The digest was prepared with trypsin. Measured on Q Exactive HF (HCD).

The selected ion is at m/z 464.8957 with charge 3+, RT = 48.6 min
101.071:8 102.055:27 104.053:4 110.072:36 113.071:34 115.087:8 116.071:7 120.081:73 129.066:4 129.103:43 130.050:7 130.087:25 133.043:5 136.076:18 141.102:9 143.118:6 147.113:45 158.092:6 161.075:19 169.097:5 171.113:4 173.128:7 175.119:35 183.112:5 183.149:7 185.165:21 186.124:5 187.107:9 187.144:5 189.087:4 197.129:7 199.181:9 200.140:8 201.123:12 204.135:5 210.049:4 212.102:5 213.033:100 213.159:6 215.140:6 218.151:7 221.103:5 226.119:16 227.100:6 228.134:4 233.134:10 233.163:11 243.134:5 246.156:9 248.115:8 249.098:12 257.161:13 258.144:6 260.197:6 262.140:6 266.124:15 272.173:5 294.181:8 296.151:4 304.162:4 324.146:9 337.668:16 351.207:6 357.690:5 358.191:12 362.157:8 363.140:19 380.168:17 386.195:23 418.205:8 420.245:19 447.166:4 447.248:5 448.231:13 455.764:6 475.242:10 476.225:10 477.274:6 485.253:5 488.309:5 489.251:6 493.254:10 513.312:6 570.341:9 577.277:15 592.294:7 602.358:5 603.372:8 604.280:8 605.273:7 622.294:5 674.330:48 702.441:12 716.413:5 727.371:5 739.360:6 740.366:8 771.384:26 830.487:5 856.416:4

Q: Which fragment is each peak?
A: y1 175.119; y2 304.162; y4 577.277; y5 674.330; y5++ 337.668; y6 771.384; y6++ 386.195; b2 266.124; b3 380.168; b4 493.254; b5 622.294; y1-NH3 158.092; y3-NH3 447.166; b2-H2O 248.115; b2-NH3 249.098; b3-H2O 362.157; b3-NH3 363.140; b4-H2O 475.242; b4-NH3 476.225; b5-H2O 604.280; b5-NH3 605.273; a1 101.071; imm(E) 102.055; imm(H) 110.072; imm(C(cam)) 133.043

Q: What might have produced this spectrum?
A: QHNIEPPLC(+57.02)ER
Posterior probability: 99%